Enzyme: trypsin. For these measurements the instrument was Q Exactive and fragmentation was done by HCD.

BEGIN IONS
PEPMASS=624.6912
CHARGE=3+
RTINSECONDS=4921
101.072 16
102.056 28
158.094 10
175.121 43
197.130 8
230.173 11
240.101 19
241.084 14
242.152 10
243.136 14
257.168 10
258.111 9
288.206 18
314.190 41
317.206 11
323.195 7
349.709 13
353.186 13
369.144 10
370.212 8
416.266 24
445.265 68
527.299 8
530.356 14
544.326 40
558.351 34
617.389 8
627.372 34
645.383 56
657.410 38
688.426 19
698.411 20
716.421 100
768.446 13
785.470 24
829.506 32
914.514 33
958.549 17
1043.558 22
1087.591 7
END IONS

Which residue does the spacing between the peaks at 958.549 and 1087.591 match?
Observed difference: 129.042. Matching residue: glutamate (E). Residue mass: 129.043.

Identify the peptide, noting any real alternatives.
[+229.1629]-SQISALEEQLQQIR [99%]

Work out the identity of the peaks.
175.121 y1, 288.206 y2, 416.266 y3, 544.326 y4, 657.410 y5, 785.470 y6, 914.514 y7, 1043.558 y8, 317.206 b1, 445.265 b2, 558.351 b3, 645.383 b4, 716.421 b5, 829.506 b6, 958.549 b7, 1087.591 b8, 158.094 y1-NH3, 527.299 y4-NH3, 768.446 y6-NH3, 627.372 b4-H2O, 698.411 b5-H2O, 530.356 a3, 617.389 a4, 688.426 a5, 240.101 int(EQ-H2O), 242.152 int(QI), 243.136 int(LE), 258.111 int(EQ), 370.212 int(QLQ), 101.072 immonium Q, 102.056 immonium E, 230.173 cleaved tag

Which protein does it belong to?
Keratin, type I cytoskeletal 10 (Krt10, P02535, Mus musculus), residues 407 to 420.

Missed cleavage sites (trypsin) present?
The peptide contains none.

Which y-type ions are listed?
y1, y2, y3, y4, y5, y6, y7 and y8.